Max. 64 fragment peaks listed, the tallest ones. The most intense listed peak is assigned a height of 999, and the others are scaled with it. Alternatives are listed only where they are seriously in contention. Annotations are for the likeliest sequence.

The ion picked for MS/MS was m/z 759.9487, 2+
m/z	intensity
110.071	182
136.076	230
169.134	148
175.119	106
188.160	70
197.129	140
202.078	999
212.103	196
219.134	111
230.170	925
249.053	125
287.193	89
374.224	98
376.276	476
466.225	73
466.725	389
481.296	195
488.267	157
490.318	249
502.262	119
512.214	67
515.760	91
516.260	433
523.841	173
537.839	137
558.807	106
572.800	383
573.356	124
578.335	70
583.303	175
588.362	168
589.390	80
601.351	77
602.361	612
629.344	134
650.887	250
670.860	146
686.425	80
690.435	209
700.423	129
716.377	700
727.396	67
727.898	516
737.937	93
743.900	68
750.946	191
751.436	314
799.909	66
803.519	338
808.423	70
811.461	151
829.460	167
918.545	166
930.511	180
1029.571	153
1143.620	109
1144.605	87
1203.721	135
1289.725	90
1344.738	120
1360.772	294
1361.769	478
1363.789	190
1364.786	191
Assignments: 376.28 (y1 +K(+229.16)), 490.32 (y2 +N), 589.39 (y3 +V), 690.44 (y4 +T), 803.52 (y5 +I), 918.55 (y6 +D), 287.19 (b1 +(+229.16)-G), 374.22 (b2 +S), 488.27 (b3 +N), 601.35 (b4 +L), 716.38 (b5 +D), 829.46 (b6 +I), 930.51 (b7 +T), 1029.57 (b8 +V), 1143.62 (b9 +N), 573.36 (a4), 750.95 (parent-H2O 2+), 751.44 (parent-NH3 2+), 230.17 (intact tag)
Putative peptide: (+229.16)-GSNLDITVNK(+229.16)
Certainty: 99%
Modified residues: a TMT 6/10/11-plex tag on the N-terminus and a TMT 6/10/11-plex tag on K10 | Monoisotopic mass: 1517.8819 Da | Error: +0.6 ppm | Explained intensity: 35% | Precursor neutral mass: 1517.883 Da | Residues whose order the peaks leave open: none

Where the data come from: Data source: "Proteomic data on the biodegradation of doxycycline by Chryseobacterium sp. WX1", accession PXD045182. Sampled organism(s): Chryseobacterium sp. P567. Experimental condition: strain: WX1; material: cells; time: 24 h; medium: doxycycline degradation medium. The peptides come from proteins digested with trypsin. Data were collected with HCD fragmentation on Orbitrap Exploris 480.